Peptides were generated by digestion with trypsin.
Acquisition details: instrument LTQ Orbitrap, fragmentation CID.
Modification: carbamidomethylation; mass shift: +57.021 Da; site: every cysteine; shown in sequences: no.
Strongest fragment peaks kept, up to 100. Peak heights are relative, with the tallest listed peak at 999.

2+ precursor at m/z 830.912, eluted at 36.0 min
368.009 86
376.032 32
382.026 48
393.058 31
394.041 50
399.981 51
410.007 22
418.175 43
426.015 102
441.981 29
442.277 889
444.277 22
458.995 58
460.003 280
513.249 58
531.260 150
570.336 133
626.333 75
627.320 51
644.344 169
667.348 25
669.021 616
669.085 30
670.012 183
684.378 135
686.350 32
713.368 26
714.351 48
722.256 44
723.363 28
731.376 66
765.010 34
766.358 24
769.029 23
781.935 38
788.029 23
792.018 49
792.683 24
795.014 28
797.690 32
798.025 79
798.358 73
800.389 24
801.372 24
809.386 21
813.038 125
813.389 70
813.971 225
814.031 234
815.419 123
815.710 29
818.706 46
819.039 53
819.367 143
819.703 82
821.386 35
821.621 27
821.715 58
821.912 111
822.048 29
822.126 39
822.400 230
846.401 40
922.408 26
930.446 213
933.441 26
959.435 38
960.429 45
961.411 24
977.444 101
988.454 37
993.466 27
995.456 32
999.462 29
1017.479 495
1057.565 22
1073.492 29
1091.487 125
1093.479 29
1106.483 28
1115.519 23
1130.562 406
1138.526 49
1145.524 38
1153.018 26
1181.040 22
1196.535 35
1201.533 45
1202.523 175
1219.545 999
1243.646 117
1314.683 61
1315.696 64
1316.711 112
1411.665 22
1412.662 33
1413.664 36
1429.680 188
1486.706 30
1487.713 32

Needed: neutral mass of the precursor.
M = (m/z − 1.00728) × 2 = 1659.809 Da.

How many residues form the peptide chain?
Length: 15 residues.

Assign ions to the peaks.
y4 = 442.277, y5 = 570.336, y6 = 684.378, y7 = 815.419, y8 = 930.446, y9 = 1017.479, y10 = 1130.562, y11 = 1243.646, y12 = 1314.683, y13^2+ = 723.363, b4 = 418.175, b5 = 531.260, b6 = 644.344, b7 = 731.376, b8 = 846.401, b9 = 977.444, b10 = 1091.487, b11 = 1219.545, b13 = 1429.680, b14 = 1486.706, y6-NH3 = 667.348, y9-H2O = 999.462, b5-H2O = 513.249, b6-H2O = 626.333, b6-NH3 = 627.320, b7-H2O = 713.368, b7-NH3 = 714.351, b9-H2O = 959.435, b11-H2O = 1201.533, b11-NH3 = 1202.523, b13-H2O = 1411.665, b13-NH3 = 1412.662, prec-H2O^2+ = 821.912, prec-NH3^2+ = 822.400, y12 isotope = 1315.696, b13-NH3 isotope = 1413.664, b14 isotope = 1487.713

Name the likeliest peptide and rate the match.
1. NTMAIISDMNQPLGR | secure, 99%

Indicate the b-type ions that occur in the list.
b4, b5, b6, b7, b8, b9, b10, b11, b13 and b14.

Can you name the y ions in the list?
y4, y5, y6, y7, y8, y9, y10, y11, y12 and y13.